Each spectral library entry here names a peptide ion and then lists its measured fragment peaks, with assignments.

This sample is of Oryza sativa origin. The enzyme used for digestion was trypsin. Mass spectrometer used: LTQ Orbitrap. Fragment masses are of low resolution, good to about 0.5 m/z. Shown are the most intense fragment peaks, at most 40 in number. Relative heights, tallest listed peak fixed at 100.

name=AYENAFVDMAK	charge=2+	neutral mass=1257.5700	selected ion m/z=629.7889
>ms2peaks
207.12,13 "a2"
235.17,23 "b2"
349.18,12 "y3"
416.40,19
417.39,26
426.16,14
427.19,12
464.23,50 "y4"
480.29,16
487.31,15
498.11,18
512.89,13 "y9++"
521.70,41
522.50,17
532.09,29
543.12,12
549.21,44 "b5"
553.72,16
563.24,36 "y5"
594.18,14 "y10++"
611.30,38
612.27,42
620.54,31 "parent-H2O++"
696.18,21 "b6"
710.34,100 "y6"
715.37,18
731.39,14
735.78,14
778.04,16
779.03,53
781.51,28 "y7"
795.32,22 "b7"
814.36,13
825.38,17
829.47,38
856.25,15
895.42,55 "y8"
1007.53,24 "y9-NH3"
1024.37,97 "y9"
1112.36,20 "b10"
Probability correct: 0.99

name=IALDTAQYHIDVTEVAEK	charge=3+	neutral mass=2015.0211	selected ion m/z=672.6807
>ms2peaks
249.18,8
277.12,6
502.35,4 "y9++"
520.12,4
526.99,16
570.98,2 "y10++"
574.38,7
584.62,7
605.58,9
611.49,3 "y16+++"
612.22,4
634.11,6
635.30,3
652.53,4 "y11++"
657.08,3
660.61,3
698.72,16
699.58,5
748.27,38
749.21,11
752.23,11 "y13++"
783.44,10
784.22,12
802.68,20 "y14++"
834.36,28
835.27,9
850.93,3 "y15-H2O++"
860.24,50 "y15++"
861.25,19
869.78,100
870.61,46
871.49,4
907.77,16
908.63,3
916.44,70 "y16++"
917.09,61
917.73,18
926.47,3 "b17-H2O++"
951.94,17 "y17++"
952.56,9
Probability correct: 0.99

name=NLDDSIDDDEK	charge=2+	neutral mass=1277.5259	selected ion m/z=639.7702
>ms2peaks
200.11,13 "a2"
211.13,3 "b2-NH3"
228.17,12 "b2"
276.14,3 "y2"
343.19,4 "b3"
391.28,4 "y3"
458.25,6 "b4"
506.09,4 "y4"
527.11,5 "b5-H2O"
528.14,3
532.61,6
542.13,3
545.25,7 "b5"
546.10,3 "b5 M+1"
575.25,2
579.20,2
582.73,5 "y10++"
621.23,27 "y5"
622.21,29
622.86,3
629.97,9
630.84,11 "parent-H2O++"
658.31,3 "b6"
713.32,3
731.62,4
734.19,12 "y6"
750.12,2
773.32,3 "b7"
777.32,3
821.26,26 "y7"
877.24,3
888.16,4 "b8"
936.26,24 "y8"
1003.06,6
1015.09,2
1032.28,3
1033.39,11 "y9-H2O"
1050.78,22
1051.39,100 "y9"
1174.15,5
Probability correct: 0.99

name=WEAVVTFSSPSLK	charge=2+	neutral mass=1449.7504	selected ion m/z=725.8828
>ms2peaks
316.05,9 "b2"
369.87,12
387.18,27 "b3"
417.28,9
418.40,9
444.43,15 "y4"
458.20,15 "a4"
486.27,46 "b4"
487.35,10 "b4 M+1"
531.47,41 "y5"
557.31,10 "a5"
585.17,37 "b5"
618.31,34 "y6"
619.27,13 "y6 M+1"
668.00,10
669.27,10
678.42,24
686.46,10 "b6"
689.73,9
707.85,72
709.23,16
755.33,9
765.46,31 "y7"
786.57,14
787.48,11
833.16,16 "b7"
866.42,89 "y8"
867.44,9 "y8 M+1"
902.28,19 "b8-H2O"
905.70,11
920.22,9 "b8"
933.49,11
965.54,100 "y9"
966.55,16 "y9 M+1"
1000.95,10
1064.50,17 "y10"
1120.59,17
1135.56,46 "y11"
1136.64,17 "y11 M+1"
1286.45,9
Probability correct: 0.99